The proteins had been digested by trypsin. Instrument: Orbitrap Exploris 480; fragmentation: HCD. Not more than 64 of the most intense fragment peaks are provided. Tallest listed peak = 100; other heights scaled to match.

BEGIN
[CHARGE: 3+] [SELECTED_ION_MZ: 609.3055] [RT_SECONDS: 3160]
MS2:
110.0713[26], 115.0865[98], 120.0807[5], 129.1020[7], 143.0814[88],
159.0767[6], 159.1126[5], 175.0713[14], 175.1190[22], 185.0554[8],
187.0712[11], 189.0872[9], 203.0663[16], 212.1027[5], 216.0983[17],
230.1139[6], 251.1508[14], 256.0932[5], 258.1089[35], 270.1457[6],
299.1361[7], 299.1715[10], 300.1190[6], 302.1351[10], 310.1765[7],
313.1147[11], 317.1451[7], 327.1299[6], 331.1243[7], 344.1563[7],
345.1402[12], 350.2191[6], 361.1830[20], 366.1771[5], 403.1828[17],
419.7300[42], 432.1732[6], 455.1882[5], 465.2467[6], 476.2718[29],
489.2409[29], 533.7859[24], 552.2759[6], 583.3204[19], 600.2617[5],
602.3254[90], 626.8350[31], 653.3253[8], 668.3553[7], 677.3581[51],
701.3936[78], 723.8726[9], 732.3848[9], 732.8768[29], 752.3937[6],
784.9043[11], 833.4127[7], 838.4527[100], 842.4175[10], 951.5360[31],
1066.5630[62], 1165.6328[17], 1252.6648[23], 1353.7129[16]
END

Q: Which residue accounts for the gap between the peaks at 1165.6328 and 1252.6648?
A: The interval measures 87.0320 and matches serine (S), residue mass 87.0320.

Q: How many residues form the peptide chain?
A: Length: 17 residues.

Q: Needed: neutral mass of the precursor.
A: In daltons, 1824.895, from (m/z − 1.00728) × 3.

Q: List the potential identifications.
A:
#1 AADSQTSVDIHVLQGER [0.99]

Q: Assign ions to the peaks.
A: y1 = 175.1190, y3 = 361.1830, y4 = 489.2409, y5 = 602.3254, y6 = 701.3936, y7 = 838.4527, y7(2+) = 419.7300, y8 = 951.5360, y8(2+) = 476.2718, y9 = 1066.5630, y9(2+) = 533.7859, y10 = 1165.6328, y10(2+) = 583.3204, y11 = 1252.6648, y11(2+) = 626.8350, y12 = 1353.7129, y12(2+) = 677.3581, y14(2+) = 784.9043, y15(2+) = 842.4175, b2 = 143.0814, b3 = 258.1089, b4 = 345.1402, y3-NH3 = 344.1563, y12-H2O(2+) = 668.3553, y13-H2O(2+) = 732.3848, y13-NH3(2+) = 732.8768, y15-H2O(2+) = 833.4127, b4-H2O = 327.1299, b5-H2O = 455.1882, a2 = 115.0865, a3 = 230.1139, a4 = 317.1451, int AD-CO = 159.0767, int DS-CO = 175.0713, int DS-H2O = 185.0554, int AD = 187.0712, int TS = 189.0872, int DS = 203.0663, int SQ = 216.0983, int IH = 251.1508, int LQG = 299.1715, int SVD = 302.1351, int DSQ-H2O = 313.1147, int DSQ = 331.1243, int IHV = 350.2191, int DIH = 366.1771, int TSVD = 403.1828, int DSQT = 432.1732, int VDIH = 465.2467, immonium H = 110.0713